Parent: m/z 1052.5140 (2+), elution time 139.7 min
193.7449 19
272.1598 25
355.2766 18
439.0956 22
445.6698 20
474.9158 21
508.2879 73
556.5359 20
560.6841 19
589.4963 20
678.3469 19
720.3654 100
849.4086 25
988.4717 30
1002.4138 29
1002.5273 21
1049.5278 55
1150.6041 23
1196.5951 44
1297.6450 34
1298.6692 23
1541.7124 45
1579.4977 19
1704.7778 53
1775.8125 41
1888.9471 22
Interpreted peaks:
508.2879: y4
720.3654: y6
849.4086: y7
1049.5278: y9
1196.5951: y10
1297.6450: y11
1541.7124: y13
1704.7778: y14
1775.8125: y15
988.4717: y17^2
678.3469: b6
272.1598: int(SLA)
Ranking:
1) KSLAYDETFSIEPDSVFR	secure
Monoisotopic mass: 2103.0161 Da; Precursor error: -1.2 ppm; Share of listed intensity explained: 65%; Backbone bonds with an ion: 11 of 17; Source protein: Pyruvate flavodoxin/ferrodoxin oxidoreductase (nifJ, Q8KC02); Organism: Chlorobaculum tepidum; Order not fixed by the main ion series: S2-L3, S10-I11, P13-D14, S15-R18

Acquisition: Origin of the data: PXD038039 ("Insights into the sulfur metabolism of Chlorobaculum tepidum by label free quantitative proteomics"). The sample material stems from Chlorobaculum tepidum TLS. Sample details: material: whole cell lysate; time: 20 hours post incubation. For digestion, trypsin was used. Note that fragmentation was by HCD.